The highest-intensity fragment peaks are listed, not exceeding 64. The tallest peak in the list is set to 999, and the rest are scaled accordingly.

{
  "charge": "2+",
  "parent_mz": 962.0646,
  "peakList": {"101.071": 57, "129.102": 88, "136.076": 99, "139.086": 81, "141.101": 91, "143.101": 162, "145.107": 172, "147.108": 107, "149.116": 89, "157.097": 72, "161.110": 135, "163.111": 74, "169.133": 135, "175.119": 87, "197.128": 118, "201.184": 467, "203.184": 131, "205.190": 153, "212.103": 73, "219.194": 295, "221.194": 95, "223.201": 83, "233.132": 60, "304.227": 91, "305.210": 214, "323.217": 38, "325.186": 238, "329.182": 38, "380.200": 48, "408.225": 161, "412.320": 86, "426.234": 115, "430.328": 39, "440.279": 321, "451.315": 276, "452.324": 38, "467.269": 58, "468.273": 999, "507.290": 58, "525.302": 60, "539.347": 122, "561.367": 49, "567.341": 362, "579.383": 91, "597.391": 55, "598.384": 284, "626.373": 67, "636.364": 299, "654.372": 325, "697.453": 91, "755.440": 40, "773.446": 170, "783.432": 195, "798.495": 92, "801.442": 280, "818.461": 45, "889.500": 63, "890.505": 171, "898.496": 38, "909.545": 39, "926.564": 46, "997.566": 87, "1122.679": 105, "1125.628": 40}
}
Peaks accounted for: {"Q immonium": 101.07, "Y immonium": 136.08, "PV-CO internal": 169.13, "PV internal": 197.13, "intact tag": 305.21, "PVQ internal": 325.19, "VQT internal": 329.18, "PVQT internal": 426.23, "a1": 440.28, "y1": 451.32, "b1": 468.27, "PVQTV internal": 525.30, "a2": 539.35, "b2": 567.34, "y2": 598.38, "a3": 626.37, "b3-H2O": 636.36, "b3": 654.37, "y3": 697.45, "a4": 773.45, "b4-H2O": 783.43, "y4": 798.50, "b4": 801.44, "b5": 898.50, "y5-NH3": 909.55, "y5": 926.56, "b6": 997.57, "y7": 1122.68, "b7": 1125.63}
Possible peptides:
- (+304.21)-YVSFPVQTVFK(+304.21) [0.99]
Molecular formula: C79[13C]14H143N19[15N]2O22
Explained intensity: 59%
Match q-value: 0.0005
Precursor neutral mass: 1922.115 Da

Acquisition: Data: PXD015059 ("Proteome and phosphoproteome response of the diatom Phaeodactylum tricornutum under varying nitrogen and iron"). The sample analysed here came from Phaeodactylum tricornutum. The sample: material: cells. Digestion of the proteins employed trypsin. Mass spectrometer used: LTQ Orbitrap Velos.